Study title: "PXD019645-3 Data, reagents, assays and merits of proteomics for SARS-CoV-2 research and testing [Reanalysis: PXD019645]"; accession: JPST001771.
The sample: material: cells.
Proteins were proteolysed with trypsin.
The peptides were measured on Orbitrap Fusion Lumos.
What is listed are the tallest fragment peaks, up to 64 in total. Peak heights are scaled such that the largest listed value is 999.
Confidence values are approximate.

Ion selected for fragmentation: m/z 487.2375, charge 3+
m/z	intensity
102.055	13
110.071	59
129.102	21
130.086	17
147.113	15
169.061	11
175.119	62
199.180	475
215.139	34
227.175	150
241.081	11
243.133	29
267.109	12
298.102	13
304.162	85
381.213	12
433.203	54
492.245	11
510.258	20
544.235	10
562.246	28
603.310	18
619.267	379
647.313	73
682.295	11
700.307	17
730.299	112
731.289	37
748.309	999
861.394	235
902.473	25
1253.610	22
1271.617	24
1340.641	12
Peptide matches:
1. TSHTMAAIHESFK (high, 90%)
PTMs: none
Chemical formula: C63H98N18O20S
Calculated mass: 1458.6925 Da
Error: -1.3 ppm
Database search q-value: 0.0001
Neutral mass: 1458.691 Da
Order taken from the database: T1-S2, H3-M5, S11-F12
Marked peaks: 147.113 (y1), 381.213 (y3), 510.258 (y4), 647.313 (y5), 902.473 (y8), 1271.617 (y11), 700.307 (b7), 129.102 (y1-H2O), 130.086 (y1-NH3), 492.245 (y4-H2O), 1253.610 (y11-H2O), 1340.641 (y12-H2O), 682.295 (b7-H2O), 102.055 (imm. E), 110.071 (imm. H)